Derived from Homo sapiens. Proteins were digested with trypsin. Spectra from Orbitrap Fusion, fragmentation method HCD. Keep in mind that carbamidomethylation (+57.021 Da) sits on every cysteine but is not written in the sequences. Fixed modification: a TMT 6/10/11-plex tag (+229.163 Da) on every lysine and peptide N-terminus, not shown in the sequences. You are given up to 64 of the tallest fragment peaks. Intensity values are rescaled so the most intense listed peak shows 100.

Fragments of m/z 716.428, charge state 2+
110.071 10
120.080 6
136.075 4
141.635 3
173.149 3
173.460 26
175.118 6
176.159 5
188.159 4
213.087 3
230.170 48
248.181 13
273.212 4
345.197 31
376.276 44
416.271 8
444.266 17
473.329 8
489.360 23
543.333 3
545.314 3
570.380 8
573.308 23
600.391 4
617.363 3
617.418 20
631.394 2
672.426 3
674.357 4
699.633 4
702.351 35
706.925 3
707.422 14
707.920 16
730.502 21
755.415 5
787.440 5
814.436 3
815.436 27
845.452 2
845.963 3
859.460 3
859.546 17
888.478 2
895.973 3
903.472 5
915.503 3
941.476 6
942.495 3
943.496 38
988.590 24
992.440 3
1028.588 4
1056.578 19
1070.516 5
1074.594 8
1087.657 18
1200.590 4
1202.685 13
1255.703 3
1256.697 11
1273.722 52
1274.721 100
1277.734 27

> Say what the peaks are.
230.170: intact tag
376.276: y1
943.496: b6
702.351: b4
345.197: b1
815.436: b5
988.590: y6
573.308: b3
489.360: y2
730.502: y4
617.418: y3
1056.578: b7
1087.657: y7
859.546: y5
444.266: b2
707.920: precursor-NH3²⁺
707.422: precursor-H2O²⁺
416.271: a2
787.440: a5
674.357: a4
600.391: y3-NH3
1028.588: a7
545.314: a3
915.503: a6

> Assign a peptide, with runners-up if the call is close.
DVEELQLK - 99%
Further peaks fit a co-eluting peptide: LEAPDADELPKGEFDPGQDTYQHPPK, charge 5, m/z 717.17; its peaks: y2 473.329, b3 543.333, y3 570.380, b5 755.415, b7 941.476, b8 1070.516